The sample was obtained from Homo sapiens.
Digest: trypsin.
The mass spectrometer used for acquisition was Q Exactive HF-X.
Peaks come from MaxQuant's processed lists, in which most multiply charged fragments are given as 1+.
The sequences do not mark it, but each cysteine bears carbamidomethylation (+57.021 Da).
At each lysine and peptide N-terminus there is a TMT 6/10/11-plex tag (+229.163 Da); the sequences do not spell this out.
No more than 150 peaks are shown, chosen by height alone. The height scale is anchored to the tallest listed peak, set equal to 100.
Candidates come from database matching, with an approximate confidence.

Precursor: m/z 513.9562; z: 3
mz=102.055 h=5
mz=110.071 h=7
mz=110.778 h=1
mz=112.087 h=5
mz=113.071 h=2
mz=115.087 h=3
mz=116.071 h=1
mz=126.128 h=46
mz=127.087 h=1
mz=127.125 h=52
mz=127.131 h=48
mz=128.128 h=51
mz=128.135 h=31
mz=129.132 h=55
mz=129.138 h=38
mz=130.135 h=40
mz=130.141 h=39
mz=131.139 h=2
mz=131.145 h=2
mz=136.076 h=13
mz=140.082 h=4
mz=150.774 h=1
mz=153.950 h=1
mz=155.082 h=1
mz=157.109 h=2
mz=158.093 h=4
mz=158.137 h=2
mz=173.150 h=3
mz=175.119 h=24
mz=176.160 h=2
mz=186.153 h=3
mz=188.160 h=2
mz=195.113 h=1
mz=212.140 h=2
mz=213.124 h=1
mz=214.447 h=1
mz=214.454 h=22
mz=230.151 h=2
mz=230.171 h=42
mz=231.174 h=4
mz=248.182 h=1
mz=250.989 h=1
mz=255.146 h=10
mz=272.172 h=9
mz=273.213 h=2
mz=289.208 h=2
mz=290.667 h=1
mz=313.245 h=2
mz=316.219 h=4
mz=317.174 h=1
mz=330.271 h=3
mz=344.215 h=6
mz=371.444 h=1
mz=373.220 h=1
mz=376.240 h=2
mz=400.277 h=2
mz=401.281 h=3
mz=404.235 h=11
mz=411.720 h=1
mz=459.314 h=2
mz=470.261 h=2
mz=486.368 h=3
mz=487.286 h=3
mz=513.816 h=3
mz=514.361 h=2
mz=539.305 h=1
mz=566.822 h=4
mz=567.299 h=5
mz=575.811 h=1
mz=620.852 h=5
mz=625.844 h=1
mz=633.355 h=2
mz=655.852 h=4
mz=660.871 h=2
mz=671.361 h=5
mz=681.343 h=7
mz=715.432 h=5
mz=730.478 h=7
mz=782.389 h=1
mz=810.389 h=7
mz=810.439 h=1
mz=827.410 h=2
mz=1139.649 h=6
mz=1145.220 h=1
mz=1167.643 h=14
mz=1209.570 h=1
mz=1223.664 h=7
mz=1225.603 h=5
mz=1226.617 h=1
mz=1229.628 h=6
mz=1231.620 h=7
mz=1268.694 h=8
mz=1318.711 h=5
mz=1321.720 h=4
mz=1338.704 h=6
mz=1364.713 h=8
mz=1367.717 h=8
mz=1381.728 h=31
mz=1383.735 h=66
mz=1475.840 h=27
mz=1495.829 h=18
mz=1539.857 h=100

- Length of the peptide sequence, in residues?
  It has 9 residues.

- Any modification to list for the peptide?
  No.

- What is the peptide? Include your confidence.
  SSYNEKTPR (very strong, 99%)

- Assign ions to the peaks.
  immonium E: 102.055
immonium R-NH3: 112.087
reporter: 126.128
reporter: 127.125
reporter: 127.131
reporter: 128.128
reporter: 128.135
reporter: 129.132
reporter: 129.138
reporter: 130.135
reporter: 130.141
reporter: 131.139
reporter: 131.145
immonium Y: 136.076
y1-H2O: 157.109
y1-NH3: 158.093
y1: 175.119
cleaved tag: 230.171
cleaved tag+i: 231.174
y2-NH3: 255.146
y2: 272.172
a1: 289.208
y3: 373.220
a2: 376.240
b2: 404.235
y6^2: 487.286
a3: 539.305
b3: 567.299
b6-NH3^2: 575.811
b7-H2O^2: 625.844
b4: 681.343
y4: 730.478
a5: 782.389
b5: 810.389
a6: 1139.649
b6: 1167.643
y8: 1223.664
b7: 1268.694
parent: 1539.857

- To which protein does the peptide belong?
  Golgi-resident adenosine 3',5'-bisphosphate 3'-phosphatase (BPNT2, Q9NX62), residues 230 to 238.

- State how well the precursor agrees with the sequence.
  Calc. m/z 513.9559, error +0.6 ppm.

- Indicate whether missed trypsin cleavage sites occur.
  Yes: after K6 (1 in all).

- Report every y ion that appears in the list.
  y1, y2, y3, y4, y6 and y8.